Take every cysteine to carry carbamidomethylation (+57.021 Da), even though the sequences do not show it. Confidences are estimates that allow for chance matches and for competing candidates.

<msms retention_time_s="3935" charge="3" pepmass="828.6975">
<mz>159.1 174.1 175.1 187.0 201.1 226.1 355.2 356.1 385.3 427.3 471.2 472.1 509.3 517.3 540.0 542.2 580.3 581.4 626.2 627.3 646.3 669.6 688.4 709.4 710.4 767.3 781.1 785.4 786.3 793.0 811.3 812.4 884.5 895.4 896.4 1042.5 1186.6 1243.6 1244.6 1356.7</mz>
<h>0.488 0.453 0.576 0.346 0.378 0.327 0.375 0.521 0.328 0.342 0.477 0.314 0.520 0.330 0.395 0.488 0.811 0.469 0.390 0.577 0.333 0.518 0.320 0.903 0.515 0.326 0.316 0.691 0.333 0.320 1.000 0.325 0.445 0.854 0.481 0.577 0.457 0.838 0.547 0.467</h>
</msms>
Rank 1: [+42.0106]-MAPEEDAGGEVLGGSFWEAGNYR
Match probability: 0.99
Formula: C108H154N28O38S; Calculated mass: 2483.0700 Da; Error: +0.3 ppm; Share of listed intensity explained: 52%; Bond coverage: 12 of 22; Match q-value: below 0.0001; Organism: Mus musculus
Peaks accounted for: 159.1 is immonium W | 174.1 is b1 | 175.1 is y1 | 355.2 is y6²⁺ | 471.2 is b4 | 509.3 is y4 | 580.3 is y5 | 669.6 is b14-H2O²⁺ | 709.4 is y6 | 710.4 is y6+i | 793.0 is y14²⁺ | 895.4 is y7 | 896.4 is y7+i | 1042.5 is y8 | 1186.6 is y10 | 1243.6 is y11 | 1244.6 is y11+i | 1356.7 is y12

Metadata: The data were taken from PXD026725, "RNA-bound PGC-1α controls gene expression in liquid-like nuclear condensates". Organism(s): Mus musculus. enzyme=trypsin. Fragment tolerance: 0.5 m/z.